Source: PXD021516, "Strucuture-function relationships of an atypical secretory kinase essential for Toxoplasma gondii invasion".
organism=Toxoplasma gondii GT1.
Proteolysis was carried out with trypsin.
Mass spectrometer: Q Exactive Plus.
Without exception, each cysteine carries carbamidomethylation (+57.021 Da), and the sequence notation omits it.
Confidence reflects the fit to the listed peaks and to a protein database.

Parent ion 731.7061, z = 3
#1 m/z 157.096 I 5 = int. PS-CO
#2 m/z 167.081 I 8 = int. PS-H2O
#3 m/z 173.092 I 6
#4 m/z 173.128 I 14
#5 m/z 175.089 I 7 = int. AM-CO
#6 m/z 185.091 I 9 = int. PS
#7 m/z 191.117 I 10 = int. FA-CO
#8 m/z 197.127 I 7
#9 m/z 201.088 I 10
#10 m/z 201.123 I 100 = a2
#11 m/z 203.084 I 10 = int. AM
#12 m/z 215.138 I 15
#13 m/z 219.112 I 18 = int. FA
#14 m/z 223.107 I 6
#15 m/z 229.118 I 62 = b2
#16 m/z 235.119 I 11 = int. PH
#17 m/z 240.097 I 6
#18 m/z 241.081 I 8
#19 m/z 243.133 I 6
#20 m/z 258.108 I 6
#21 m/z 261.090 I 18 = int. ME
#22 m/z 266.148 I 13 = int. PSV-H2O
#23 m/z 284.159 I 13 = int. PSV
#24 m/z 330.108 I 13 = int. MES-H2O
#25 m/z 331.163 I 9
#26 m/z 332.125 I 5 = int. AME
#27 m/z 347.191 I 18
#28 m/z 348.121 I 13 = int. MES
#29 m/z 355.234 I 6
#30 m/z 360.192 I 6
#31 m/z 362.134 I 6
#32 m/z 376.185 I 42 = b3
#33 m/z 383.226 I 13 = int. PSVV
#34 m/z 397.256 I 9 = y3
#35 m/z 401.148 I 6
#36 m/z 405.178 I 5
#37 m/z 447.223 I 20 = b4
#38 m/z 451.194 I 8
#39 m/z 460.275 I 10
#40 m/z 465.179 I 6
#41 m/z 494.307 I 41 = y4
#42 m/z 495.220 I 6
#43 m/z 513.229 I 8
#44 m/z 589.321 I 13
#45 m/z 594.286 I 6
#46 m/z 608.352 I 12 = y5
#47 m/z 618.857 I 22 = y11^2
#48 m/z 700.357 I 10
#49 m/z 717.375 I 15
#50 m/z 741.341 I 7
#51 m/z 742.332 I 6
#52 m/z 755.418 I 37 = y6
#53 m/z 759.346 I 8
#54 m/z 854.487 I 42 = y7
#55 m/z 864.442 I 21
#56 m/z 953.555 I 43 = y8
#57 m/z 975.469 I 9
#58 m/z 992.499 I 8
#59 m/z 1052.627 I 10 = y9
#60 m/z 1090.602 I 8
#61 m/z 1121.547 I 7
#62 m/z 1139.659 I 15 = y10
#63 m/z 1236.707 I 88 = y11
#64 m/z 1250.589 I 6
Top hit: DLFAMESYPSVVVFNPHLK
Probability: 0.99
Chemical formula: C103H153N23O28S | Monoisotopic mass: 2192.0976 Da | Bonds covered: 12 of 18 | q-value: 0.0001 | From protein: Putative thioredoxin (TGGT1_209950, A0A125YJX1)